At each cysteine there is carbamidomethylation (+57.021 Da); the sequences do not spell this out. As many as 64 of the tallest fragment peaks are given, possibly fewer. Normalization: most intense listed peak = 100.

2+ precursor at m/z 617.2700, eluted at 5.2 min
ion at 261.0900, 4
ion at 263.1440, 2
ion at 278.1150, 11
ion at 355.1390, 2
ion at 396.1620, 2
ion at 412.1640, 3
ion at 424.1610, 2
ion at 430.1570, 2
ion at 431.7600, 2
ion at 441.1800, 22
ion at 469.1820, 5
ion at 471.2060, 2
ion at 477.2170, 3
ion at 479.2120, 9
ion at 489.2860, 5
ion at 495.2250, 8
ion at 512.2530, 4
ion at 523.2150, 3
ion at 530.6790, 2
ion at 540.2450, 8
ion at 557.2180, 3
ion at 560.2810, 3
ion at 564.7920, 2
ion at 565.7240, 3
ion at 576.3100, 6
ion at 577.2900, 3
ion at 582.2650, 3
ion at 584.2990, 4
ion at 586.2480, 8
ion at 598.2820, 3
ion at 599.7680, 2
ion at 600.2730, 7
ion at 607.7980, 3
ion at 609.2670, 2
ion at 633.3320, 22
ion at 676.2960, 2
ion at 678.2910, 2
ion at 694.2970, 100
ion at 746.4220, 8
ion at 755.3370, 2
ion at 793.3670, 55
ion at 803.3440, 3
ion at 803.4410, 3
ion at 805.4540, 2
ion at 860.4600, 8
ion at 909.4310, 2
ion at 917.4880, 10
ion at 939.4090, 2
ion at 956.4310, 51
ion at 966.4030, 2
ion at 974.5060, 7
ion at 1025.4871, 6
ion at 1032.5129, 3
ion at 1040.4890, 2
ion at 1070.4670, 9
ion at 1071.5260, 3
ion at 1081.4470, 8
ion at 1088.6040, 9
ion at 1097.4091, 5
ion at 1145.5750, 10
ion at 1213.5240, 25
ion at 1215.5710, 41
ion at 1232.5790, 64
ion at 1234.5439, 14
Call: YNYVSQCSGR (0.99)
Modifications: only the fixed ones; Calculated mass: 1232.5244 Da; Error: +0.8 ppm; Matched intensity: 45%; Backbone bonds with an ion: 5 of 9; Stretches of unproven order: S5-Q6, C7-R10
Matched peaks: 261.0900 is b2-NH3, 278.1150 is b2, 441.1800 is b3, 479.2120 is y4, 512.2530 is a4, 523.2150 is b4-NH3, 540.2450 is b4, 609.2670 is b5-H2O, 694.2970 is y6, 755.3370 is b6, 793.3670 is y7, 939.4090 is y8-NH3, 956.4310 is y8, 1070.4670 is y9

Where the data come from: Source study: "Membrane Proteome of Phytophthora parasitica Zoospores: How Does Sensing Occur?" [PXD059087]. Species: Phytophthora nicotianae. Conditions of this sample: material: zoospore flagella membrane fraction; time: zoospore stage; medium: V8 liquid medium, then 2% water agar for 7 days, zoospores released in water; extract: membrane-enriched (Mem-PER), SDS-PAGE gel band in-gel tryptic digest. The digest was prepared with trypsin. The data come from timsTOF Pro.